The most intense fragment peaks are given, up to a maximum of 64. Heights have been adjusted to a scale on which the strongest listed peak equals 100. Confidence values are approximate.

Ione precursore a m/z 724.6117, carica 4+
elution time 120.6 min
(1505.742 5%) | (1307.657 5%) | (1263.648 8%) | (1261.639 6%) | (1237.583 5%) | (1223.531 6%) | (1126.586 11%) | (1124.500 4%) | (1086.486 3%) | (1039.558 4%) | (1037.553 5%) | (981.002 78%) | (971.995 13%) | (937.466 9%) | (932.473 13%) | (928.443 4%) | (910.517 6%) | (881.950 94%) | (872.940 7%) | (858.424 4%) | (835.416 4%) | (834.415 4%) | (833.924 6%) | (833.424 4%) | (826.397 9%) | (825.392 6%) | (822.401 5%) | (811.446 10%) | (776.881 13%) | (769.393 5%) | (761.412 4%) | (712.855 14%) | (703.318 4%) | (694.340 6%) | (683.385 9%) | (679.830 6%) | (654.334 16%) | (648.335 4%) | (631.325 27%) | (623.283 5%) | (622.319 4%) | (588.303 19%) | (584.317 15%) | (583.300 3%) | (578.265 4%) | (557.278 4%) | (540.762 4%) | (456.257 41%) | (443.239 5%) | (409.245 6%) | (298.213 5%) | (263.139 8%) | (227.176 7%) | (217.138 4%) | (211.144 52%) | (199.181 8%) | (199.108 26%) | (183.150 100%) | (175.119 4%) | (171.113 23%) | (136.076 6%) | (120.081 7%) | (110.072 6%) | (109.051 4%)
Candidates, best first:
1) LPLAVK[Carbamidomethyl]DMGSC[Carbamidomethyl]EIYPQTIQHNPNGR | 35%
Precursor neutral mass: 2894.418 Da
Explained peaks: 110.072 Imm-H, 136.076 Imm-Y, 175.119 y1, 183.150 a2, 211.144 b2, 443.239 y4, 557.278 y5, 622.319 y11-H2O^2, 631.325 y11^2, 679.830 b12^2, 694.340 y6, 712.855 y12^2, 769.393 y13^2, 822.401 y7, 825.392 y14-NH3^2, 833.924 y14^2, 1261.639 y11

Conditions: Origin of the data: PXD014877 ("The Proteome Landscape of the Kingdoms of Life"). Digestion protease: trypsin. Acquisition details: instrument Q Exactive, fragmentation HCD.